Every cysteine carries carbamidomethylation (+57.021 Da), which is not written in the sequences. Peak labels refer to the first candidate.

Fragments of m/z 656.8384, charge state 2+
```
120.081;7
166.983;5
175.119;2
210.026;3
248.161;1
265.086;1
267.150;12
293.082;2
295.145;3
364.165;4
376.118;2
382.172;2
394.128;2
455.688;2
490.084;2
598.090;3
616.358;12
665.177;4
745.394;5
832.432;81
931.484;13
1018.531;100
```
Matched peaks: y1 175.12, y5 616.36, y6 745.39, y7 832.43, y9 1018.53, b2 295.15, b3 382.17, b3-H2O 364.17, a2 267.15, immonium F 120.08
Putative IDs:
1) FFSVSELWAAR (99%)
Modifications: none | Theoretical neutral mass: 1311.6612 Da | Precursor mass error: +0.8 ppm | Bonds covered: 6 of 10 | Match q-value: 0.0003 | Taxon: Toxoplasma gondii

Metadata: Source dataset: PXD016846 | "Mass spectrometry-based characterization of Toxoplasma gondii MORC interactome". The study's record names Toxoplasma gondii RH and Toxoplasma gondii PRU. Recorded for this sample: genotype: HA-Flag-tagged MORC, ku80 knockout; material: parasite cell extract, affinity purified eluate gel band; treatment: anti-FLAG pull-down of MORC. The peptides come from proteins digested with trypsin.